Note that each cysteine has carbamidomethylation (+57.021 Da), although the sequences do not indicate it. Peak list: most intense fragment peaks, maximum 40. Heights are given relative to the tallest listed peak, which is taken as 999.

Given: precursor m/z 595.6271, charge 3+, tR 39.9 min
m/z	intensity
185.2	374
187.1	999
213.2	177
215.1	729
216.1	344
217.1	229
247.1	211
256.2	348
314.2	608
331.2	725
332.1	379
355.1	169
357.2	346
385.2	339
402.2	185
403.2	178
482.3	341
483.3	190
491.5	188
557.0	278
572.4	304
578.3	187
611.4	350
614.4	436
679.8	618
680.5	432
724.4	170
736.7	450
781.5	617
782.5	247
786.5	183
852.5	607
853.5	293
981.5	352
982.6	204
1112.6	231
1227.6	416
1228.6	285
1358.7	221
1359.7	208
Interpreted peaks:
m/z 482.3: y4
m/z 611.4: y5 +E
m/z 724.4: y6 +I
m/z 781.5: y7 +G
m/z 852.5: y8 +A
m/z 981.5: y9 +E
m/z 491.5: y9^2+
m/z 1112.6: y10 +M
m/z 557.0: y10^2+
m/z 1227.6: y11 +D
m/z 614.4: y11^2+
m/z 1358.7: y12 +M
m/z 679.8: y12^2+
m/z 736.7: y13^2+ +I
m/z 215.1: b2 +DV
m/z 314.2: b3 +V
m/z 187.1: a2
m/z 782.5: y7 M+1
m/z 853.5: y8 M+1
m/z 982.6: y9 M+1
m/z 1228.6: y11 M+1
m/z 1359.7: y12 M+1
Interpretation: DVVIMDMEAGIEHLGR
Match confidence: 99%
Alternative assignments: none found
PTMs: none | Monoisotopic mass: 1783.8597 Da | Precursor error: -0.1 ppm | Bond coverage: 11 of 15 | Neutral mass: 1783.859 Da | Order taken from the database: D1-V2, H13-R16

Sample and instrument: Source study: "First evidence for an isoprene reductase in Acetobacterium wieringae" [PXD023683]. Experimental condition: organism: enrichment culture (Acetobacterium wieringae and Comamonas sp.); material: cells; medium: H2/bicarbonate minimal medium; treatment: isoprene; time: 10 days. Protein cleavage by trypsin. Mass spectrometer Orbitrap Fusion Lumos, fragmentation HCD. Expect fragment mass errors of up to 0.5 m/z.